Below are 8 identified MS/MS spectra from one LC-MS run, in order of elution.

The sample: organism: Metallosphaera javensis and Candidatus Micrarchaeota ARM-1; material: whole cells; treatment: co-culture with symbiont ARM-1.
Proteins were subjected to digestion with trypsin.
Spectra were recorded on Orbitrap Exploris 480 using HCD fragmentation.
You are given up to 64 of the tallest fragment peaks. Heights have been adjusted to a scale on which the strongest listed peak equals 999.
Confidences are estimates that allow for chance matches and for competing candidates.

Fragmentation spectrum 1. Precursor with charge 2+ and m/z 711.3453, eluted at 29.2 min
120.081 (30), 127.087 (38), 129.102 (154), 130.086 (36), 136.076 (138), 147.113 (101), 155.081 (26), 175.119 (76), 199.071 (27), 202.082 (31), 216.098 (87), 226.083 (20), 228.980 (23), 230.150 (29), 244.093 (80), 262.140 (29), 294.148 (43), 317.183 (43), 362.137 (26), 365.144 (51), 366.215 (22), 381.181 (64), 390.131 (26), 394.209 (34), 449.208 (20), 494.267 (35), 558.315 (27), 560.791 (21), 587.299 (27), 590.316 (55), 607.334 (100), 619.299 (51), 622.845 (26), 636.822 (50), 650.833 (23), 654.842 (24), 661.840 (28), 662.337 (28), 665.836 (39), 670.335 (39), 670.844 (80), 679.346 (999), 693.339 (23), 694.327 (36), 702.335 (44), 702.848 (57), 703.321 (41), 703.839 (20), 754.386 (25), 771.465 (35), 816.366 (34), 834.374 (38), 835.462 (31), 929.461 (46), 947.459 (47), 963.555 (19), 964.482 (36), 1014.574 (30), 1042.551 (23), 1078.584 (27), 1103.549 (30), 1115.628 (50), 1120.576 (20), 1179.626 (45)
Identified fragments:
y1 175.119
y4 607.334
y7 964.482
y9 1120.576
y9++ 560.791
b2 155.081
y6-NH3 834.374
y7-NH3 947.459
y9-NH3 1103.549
b5-CH4SO 394.209
a2 127.087
parent-CH4SO++ 679.346
parent-H2O++ 702.335
Imm-F 120.081
Peptide call: GPM[Oxidation]GVIEDERFR
Estimated probability: 90%
Calculated monoisotopic mass: 1420.6769 Da; Error: -0.6 ppm

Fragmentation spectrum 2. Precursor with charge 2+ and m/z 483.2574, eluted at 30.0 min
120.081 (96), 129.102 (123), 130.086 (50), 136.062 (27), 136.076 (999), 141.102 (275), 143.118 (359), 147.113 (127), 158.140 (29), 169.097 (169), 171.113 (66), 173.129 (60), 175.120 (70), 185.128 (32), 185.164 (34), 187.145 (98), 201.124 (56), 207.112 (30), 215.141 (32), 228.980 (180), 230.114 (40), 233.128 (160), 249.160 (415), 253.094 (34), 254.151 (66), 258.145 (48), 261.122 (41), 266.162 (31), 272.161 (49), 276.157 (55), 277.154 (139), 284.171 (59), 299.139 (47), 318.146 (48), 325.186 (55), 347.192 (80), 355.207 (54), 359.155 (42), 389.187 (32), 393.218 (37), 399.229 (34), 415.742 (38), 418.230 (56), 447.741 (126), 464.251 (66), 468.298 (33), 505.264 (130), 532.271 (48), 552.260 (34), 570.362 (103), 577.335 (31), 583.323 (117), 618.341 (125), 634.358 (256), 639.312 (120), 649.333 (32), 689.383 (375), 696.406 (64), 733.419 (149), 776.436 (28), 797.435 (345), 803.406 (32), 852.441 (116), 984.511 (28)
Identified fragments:
y1 147.113
y3 393.218
y4 464.251
y5 577.335
y6 634.358
y7 797.435
y8++ 447.741
b2 169.097
b4 389.187
y1-H2O 129.102
y1-NH3 130.086
y6-CH4SO 570.362
y7-CH4SO 733.419
y8-CH4SO++ 415.742
a2 141.102
internal PYG 318.146
Imm-Y 136.076
Peptide call: APYGLAM[Oxidation]VK
Estimated probability: 99%
Calculated monoisotopic mass: 964.5052 Da; Error: -5.1 ppm

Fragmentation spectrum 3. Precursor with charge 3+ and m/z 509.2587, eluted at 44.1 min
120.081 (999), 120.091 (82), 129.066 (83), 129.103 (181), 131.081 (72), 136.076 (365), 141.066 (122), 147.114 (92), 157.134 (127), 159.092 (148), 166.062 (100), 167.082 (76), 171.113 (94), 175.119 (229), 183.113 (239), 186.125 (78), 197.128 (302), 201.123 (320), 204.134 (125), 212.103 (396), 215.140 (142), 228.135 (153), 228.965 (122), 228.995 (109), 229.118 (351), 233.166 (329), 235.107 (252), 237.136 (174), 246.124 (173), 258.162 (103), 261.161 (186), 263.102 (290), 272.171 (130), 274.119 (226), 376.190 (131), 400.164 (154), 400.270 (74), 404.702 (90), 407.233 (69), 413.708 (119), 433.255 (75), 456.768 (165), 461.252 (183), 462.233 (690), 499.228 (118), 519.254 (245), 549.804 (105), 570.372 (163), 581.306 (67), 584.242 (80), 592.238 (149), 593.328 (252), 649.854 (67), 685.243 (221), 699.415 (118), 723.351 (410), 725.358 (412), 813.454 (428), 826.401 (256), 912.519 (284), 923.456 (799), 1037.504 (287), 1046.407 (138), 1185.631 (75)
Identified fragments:
y1 175.119
y4 581.306
y6 725.358
y7 826.401
y7++ 413.708
y8 923.456
y8++ 462.233
y9 1037.504
y9++ 519.254
b2 229.118
b3 376.190
y7-H2O++ 404.702
a2 201.123
internal NP 212.103
internal LN 228.135
internal FL-CO 233.166
internal DF-CO 235.107
internal FL 261.161
internal DF 263.102
Imm-F 120.081
Imm-Y 136.076
Peptide call: LDFLNPTGSYKDR
Estimated probability: 99%
Calculated monoisotopic mass: 1524.7573 Da; Error: -2.0 ppm
Likely co-fragmented peptide: GTALSWVNEGLKPR (3+, m/z 509.95): y2 272.171, y3 400.270, y5 570.372, y6 699.415, y7 813.454, y10 1185.631

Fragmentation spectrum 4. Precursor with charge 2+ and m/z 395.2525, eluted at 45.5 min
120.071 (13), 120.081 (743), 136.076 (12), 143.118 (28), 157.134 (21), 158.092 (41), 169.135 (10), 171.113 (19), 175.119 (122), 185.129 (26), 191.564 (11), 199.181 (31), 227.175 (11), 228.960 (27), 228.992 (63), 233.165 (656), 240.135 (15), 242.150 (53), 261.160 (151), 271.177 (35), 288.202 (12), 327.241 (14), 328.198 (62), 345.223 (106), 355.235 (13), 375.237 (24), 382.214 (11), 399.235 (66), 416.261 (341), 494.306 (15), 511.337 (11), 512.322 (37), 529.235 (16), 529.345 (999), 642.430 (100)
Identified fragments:
y1 175.119
y2 288.202
y3 345.223
y4 416.261
y5 529.345
y6 642.430
b2 261.160
y1-NH3 158.092
y2-NH3 271.177
y3-NH3 328.198
y4-NH3 399.235
y5-NH3 512.322
a2 233.165
internal GI-CO 143.118
internal IA-CO 157.134
internal GI 171.113
internal IA 185.129
internal II-CO 199.181
internal II 227.175
internal IAG 242.150
internal IIAG 355.235
Imm-F 120.081
Peptide call: FIIAGIR
Estimated probability: 99%
Calculated monoisotopic mass: 788.4909 Da; Error: -0.5 ppm

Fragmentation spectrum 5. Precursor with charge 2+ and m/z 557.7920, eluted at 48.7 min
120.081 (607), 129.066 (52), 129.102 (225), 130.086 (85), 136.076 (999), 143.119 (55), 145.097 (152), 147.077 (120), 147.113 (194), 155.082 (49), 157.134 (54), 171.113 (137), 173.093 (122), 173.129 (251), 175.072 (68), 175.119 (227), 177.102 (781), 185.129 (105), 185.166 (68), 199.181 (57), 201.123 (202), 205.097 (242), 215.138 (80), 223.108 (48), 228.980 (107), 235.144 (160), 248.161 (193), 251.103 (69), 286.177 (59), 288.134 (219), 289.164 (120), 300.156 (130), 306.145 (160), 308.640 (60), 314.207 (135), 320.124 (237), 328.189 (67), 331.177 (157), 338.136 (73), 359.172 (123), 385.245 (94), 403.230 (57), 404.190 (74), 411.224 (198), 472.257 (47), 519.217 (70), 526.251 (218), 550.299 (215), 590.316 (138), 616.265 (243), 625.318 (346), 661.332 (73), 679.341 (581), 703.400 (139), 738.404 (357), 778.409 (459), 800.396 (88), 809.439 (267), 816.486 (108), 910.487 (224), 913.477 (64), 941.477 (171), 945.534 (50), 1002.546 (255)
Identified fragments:
y1 147.113
y2 248.161
y3 411.224
y4 526.251
y5 625.318
y6 738.404
y7 809.439
y8 910.487
b2 205.097
b3 306.145
y1-H2O 129.102
y1-NH3 130.086
b3-H2O 288.134
b4-H2O 359.172
b5-H2O 472.257
a2 177.102
internal TA-CO 145.097
internal TA-H2O 155.082
internal AL-CO 157.134
internal TA 173.093
internal AL 185.129
internal TAL 286.177
internal LVD 328.189
internal TALV 385.245
Imm-F 120.081
Imm-Y 136.076
Peptide call: GFTALVDYTK
Estimated probability: 99%
Calculated monoisotopic mass: 1113.5706 Da; Error: -1.1 ppm

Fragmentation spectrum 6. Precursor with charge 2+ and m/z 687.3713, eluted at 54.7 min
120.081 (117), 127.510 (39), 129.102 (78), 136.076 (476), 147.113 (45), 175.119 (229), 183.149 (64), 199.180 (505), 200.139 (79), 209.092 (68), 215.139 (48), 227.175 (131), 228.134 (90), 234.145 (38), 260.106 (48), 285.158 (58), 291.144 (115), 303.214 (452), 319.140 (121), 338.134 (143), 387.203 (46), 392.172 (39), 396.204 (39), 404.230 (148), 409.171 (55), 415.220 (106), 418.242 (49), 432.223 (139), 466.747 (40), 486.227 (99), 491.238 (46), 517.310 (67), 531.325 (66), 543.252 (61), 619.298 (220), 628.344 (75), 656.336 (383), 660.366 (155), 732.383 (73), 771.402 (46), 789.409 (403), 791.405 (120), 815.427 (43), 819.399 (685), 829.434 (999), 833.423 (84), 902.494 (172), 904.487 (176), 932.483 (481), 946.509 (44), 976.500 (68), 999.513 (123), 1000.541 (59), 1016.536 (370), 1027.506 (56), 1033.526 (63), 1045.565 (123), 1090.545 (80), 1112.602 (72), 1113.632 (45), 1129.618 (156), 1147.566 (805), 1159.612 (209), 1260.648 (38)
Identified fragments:
y1 175.119
y3 392.172
y4 491.238
y6 619.298
y7 732.383
y8 829.434
y8++ 415.220
y9 976.500
y10 1033.526
y11 1090.545
y12 1147.566
y13 1260.648
b2 227.175
a2 199.180
internal IGG 228.134
internal IGGG 285.158
internal GGGF 319.140
Imm-F 120.081
Peptide call: IIGGGFPIGAVC[Carbamidomethyl]GR
Estimated probability: 99%
Calculated monoisotopic mass: 1372.7285 Da; Error: -0.4 ppm

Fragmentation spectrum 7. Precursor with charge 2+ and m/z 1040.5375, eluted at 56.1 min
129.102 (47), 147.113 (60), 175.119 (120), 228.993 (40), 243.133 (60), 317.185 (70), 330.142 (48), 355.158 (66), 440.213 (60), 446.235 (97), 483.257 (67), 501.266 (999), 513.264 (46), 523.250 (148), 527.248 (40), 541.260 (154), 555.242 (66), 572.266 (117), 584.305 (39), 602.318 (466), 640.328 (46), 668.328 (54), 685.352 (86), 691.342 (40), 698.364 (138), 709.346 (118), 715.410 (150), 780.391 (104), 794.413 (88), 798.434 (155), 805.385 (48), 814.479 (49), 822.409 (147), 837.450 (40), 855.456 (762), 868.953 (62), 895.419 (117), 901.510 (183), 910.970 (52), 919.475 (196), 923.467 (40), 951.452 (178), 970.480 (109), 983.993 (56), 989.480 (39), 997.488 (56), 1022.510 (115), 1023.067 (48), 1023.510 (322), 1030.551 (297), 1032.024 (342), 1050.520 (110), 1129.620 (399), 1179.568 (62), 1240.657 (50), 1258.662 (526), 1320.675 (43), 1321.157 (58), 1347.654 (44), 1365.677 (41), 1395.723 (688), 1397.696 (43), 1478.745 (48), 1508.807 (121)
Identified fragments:
y1 175.119
y4 446.235
y7 715.410
y8 814.479
y9 901.510
y10 1030.551
y11 1129.620
y12 1258.662
y13 1395.723
y13++ 698.364
y14 1508.807
y16++ 868.953
y17++ 919.475
y18++ 983.993
b2 243.133
b5 572.266
b6 685.352
b7 822.409
b8 951.452
b9 1050.520
b10 1179.568
b13 1478.745
y12-H2O 1240.657
b4-H2O 440.213
b5-NH3 555.242
b6-NH3 668.328
b7-NH3 805.385
b12-H2O 1347.654
a7 794.413
parent-NH3++ 1032.024
internal TNN 330.142
Peptide call: IETNNLHEVESVLGVEAAR
Estimated probability: 99%
Calculated monoisotopic mass: 2079.0596 Da; Error: +0.4 ppm

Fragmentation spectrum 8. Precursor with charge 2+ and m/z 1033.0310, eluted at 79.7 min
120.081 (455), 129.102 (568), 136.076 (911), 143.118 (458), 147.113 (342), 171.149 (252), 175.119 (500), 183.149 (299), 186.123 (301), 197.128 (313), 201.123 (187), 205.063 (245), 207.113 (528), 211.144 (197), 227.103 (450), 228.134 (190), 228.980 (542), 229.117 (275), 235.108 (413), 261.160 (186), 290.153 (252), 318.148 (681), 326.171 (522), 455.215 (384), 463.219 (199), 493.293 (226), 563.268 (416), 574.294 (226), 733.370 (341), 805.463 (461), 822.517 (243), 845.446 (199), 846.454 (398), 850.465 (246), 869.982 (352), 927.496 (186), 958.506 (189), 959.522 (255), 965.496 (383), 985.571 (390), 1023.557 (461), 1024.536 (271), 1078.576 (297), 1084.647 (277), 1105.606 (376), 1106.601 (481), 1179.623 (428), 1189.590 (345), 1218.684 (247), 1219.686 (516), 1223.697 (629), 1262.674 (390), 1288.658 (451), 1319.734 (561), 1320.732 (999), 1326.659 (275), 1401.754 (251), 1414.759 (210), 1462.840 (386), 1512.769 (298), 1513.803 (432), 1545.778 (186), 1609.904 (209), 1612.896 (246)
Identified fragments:
y1 147.113
y5 563.268
y7 733.370
y8 846.454
y11 1189.590
y12 1288.658
y13 1401.754
b2 205.063
b3 318.148
y1-H2O 129.102
y14-NH3 1512.769
b9-CH4SO 927.496
a3 290.153
Imm-F 120.081
Peptide call: M[Oxidation]GIAFQIVDDILGITADEK
Estimated probability: 99%
Calculated monoisotopic mass: 2064.0449 Da; Error: +1.2 ppm